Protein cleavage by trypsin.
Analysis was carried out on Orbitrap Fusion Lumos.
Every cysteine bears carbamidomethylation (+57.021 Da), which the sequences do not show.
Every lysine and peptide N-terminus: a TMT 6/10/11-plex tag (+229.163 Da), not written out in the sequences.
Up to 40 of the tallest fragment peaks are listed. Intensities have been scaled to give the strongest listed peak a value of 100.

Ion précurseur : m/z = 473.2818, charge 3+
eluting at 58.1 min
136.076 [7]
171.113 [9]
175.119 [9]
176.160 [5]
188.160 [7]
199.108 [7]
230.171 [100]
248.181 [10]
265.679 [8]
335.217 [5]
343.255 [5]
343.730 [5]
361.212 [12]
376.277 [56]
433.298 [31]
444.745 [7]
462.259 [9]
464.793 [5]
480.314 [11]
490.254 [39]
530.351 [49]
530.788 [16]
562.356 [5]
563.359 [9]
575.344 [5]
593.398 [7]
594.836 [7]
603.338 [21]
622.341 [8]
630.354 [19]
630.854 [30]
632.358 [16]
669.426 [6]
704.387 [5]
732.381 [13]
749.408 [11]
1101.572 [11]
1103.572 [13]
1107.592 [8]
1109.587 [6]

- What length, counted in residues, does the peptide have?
  8 amino acid residues.

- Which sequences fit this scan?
  MELERPGK (confidence 99%)

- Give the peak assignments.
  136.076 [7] [unassigned]
171.113 [9] [unassigned]
175.119 [9] [unassigned]
176.160 [5] [unassigned]
188.160 [7] [unassigned]
199.108 [7] [unassigned]
230.171 [100] [cleaved tag]
248.181 [10] [unassigned]
265.679 [8] [y3++]
335.217 [5] [y4-NH3++]
343.255 [5] [unassigned]
343.730 [5] [y4++]
361.212 [12] [b1]
376.277 [56] [y1]
433.298 [31] [y2]
444.745 [7] [b5++]
462.259 [9] [a2]
464.793 [5] [y6++]
480.314 [11] [unassigned]
490.254 [39] [b2]
530.351 [49] [y3]
530.788 [16] [unassigned]
562.356 [5] [unassigned]
563.359 [9] [unassigned]
575.344 [5] [a3]
593.398 [7] [unassigned]
594.836 [7] [unassigned]
603.338 [21] [b3]
622.341 [8] [unassigned]
630.354 [19] [unassigned]
630.854 [30] [unassigned]
632.358 [16] [unassigned]
669.426 [6] [y4-NH3]
704.387 [5] [a4]
732.381 [13] [b4]
749.408 [11] [unassigned]
1101.572 [11] [unassigned]
1103.572 [13] [unassigned]
1107.592 [8] [unassigned]
1109.587 [6] [unassigned]